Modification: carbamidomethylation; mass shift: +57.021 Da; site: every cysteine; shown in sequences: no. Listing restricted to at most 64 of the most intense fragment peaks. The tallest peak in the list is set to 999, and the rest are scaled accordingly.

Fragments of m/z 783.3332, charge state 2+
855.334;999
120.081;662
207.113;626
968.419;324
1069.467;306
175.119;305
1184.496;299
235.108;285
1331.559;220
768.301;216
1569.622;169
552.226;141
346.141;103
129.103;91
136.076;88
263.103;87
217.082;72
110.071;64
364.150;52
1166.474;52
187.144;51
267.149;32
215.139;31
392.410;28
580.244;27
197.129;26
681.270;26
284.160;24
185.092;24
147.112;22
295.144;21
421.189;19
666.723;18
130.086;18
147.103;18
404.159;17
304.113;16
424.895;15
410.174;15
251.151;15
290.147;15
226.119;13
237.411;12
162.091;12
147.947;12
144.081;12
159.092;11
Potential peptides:
* SFFDTISSEMMDR 0.99
Modified residues: none
Formula: C66H100N16O24S2
Mass error: -1.2 ppm
Protein: FFD domain-containing protein (A0A5K4F8M9)
Position in protein: 374-386
Taxon: Schistosoma mansoni
Measured neutral mass: 1564.652 Da
Stretches of unproven order: S1-F2
Interpreted peaks:
- immonium F, 120.081
- y1, 175.119
- internal TI-CO, 187.144
- internal TI-H2O, 197.129
- a2, 207.113
- internal TI, 215.139
- internal DT, 217.082
- b2, 235.108
- internal FD, 263.103
- internal FF-CO, 267.149
- y2, 290.147
- internal FF, 295.144
- internal SSE, 304.113
- internal FDT-H2O, 346.141
- internal FDT, 364.150
- y3-NH3, 404.159
- internal FFD, 410.174
- y3, 421.189
- y4, 552.226
- b5-H2O, 580.244
- y5, 681.270
- y6, 768.301
- y7, 855.334
- y8, 968.419
- y9, 1069.467
- y10-H2O, 1166.474
- y10, 1184.496
- y11, 1331.559

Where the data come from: The biological material was derived from Schistosoma mansoni. Sample conditions: material: esophageal fragment; time: adult, 45 days after mouse infection. The enzyme used for digestion was trypsin.